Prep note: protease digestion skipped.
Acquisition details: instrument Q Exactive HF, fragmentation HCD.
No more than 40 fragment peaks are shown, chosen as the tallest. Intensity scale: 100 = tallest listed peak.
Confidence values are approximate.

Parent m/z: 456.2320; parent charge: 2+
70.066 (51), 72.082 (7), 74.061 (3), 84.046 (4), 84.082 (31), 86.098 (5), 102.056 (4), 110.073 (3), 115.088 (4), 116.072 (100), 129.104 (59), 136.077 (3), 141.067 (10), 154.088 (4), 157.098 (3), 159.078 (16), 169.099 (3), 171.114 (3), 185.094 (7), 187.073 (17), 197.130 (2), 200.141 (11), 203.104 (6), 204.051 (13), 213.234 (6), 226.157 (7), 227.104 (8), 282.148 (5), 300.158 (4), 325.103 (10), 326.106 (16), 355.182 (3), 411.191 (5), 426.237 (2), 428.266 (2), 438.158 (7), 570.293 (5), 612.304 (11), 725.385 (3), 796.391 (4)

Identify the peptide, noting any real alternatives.
GEAKPEPSP 99%

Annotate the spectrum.
116.072 [y1]; 203.104 [y2]; 300.158 [y3]; 725.385 [y7]; 187.073 [b2]; 612.304 [b6]; 355.182 [b7++]; 796.391 [b8]; 185.094 [y2-H2O]; 282.148 [y3-H2O]; 411.191 [y4-H2O]; 159.078 [a2]; 200.141 [AK internal]; 226.157 [KP internal]; 227.104 [PE internal]; 426.237 [EAKP internal]; 70.066 [Imm-P]; 84.046 [Imm-E-H2O]; 84.082 [Imm-K-NH3]; 102.056 [Imm-E]